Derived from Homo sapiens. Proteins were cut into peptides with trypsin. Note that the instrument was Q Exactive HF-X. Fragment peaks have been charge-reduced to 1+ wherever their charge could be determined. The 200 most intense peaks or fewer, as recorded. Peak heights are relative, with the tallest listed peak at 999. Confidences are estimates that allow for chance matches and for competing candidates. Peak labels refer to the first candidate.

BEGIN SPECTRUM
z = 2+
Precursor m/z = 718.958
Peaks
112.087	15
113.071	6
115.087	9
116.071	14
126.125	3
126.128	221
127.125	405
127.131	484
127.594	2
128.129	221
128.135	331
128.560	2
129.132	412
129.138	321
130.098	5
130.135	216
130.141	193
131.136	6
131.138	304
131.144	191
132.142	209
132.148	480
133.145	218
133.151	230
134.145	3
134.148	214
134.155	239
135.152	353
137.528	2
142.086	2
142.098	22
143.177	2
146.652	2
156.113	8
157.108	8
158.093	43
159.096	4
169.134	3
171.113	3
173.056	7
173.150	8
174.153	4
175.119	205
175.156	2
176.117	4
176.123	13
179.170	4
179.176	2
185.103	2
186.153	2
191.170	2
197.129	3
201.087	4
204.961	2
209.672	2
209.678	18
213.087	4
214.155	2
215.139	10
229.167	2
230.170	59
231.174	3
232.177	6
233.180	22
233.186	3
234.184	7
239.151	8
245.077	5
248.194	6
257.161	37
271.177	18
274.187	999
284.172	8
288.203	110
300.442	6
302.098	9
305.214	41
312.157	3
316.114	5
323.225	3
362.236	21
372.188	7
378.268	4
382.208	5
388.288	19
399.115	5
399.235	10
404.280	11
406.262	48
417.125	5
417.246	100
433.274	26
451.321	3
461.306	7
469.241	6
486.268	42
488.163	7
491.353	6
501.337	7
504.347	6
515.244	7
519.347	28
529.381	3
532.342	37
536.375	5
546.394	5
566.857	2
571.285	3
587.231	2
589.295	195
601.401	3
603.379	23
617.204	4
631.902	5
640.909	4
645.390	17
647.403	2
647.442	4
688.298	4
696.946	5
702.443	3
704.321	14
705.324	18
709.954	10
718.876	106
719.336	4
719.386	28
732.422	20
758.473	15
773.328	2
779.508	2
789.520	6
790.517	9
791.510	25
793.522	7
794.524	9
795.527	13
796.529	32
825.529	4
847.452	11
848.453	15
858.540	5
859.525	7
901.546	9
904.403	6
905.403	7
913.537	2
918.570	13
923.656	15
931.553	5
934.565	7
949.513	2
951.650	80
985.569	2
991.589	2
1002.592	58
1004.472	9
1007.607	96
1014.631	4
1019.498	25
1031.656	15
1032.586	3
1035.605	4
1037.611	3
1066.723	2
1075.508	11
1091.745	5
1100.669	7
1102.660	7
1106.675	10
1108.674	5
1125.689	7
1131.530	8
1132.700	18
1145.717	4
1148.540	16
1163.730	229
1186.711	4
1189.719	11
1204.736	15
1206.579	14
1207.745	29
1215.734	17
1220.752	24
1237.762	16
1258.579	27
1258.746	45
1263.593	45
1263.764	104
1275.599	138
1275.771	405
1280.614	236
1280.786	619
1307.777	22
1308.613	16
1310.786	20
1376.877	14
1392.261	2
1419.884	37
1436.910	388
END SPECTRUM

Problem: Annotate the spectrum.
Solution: 175.12 is y1 +R, 274.19 is y2 +V, 486.27 is y4 +PD, 918.57 is y5 +K[TMTpro], 1031.66 is y6 +I, 406.26 is b1 +[TMTpro]-T, 519.35 is b2 +I, 951.65 is b3 +K[TMTpro], 1163.73 is b5 +PD, 631.90 is b6++ +V, 157.11 is y1-H2O, 158.09 is y1-NH3, 257.16 is y2-NH3, 372.19 is y3-NH3, 469.24 is y4-NH3, 901.55 is y5-NH3, 1014.63 is y6-NH3, 501.34 is b2-H2O, 1145.72 is b5-H2O, 378.27 is a1, 491.35 is a2, 923.66 is a3, 709.95 is prec-H2O++, 1436.91 is prec, 312.16 is internal PDV, 645.39 is internal K[TMTpro]PD, 758.47 is internal IK[TMTpro]PD, 112.09 is imm. R-NH3, 305.21 is tag ion, 126.13 is reporter ion, 126.13 is reporter ion, 127.13 is reporter ion, 127.13 is reporter ion, 128.13 is reporter ion, 128.14 is reporter ion, 129.13 is reporter ion, 129.14 is reporter ion, 130.14 is reporter ion, 130.14 is reporter ion, 131.14 is reporter ion, 131.14 is reporter ion, 131.14 is reporter ion, 132.14 is reporter ion, 132.15 is reporter ion, 133.15 is reporter ion, 133.15 is reporter ion, 134.15 is reporter ion, 134.15 is reporter ion, 134.16 is reporter ion, 135.15 is reporter ion, 159.10 is y1-NH3 13C, 176.12 is y1 13C

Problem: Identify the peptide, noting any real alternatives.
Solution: [TMTpro]-TIK[TMTpro]PDVR (very likely)

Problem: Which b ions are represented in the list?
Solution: b1, b2, b3, b5 and b6.

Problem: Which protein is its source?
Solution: Fibronectin (FN1, P02751), residues 1951 to 1957.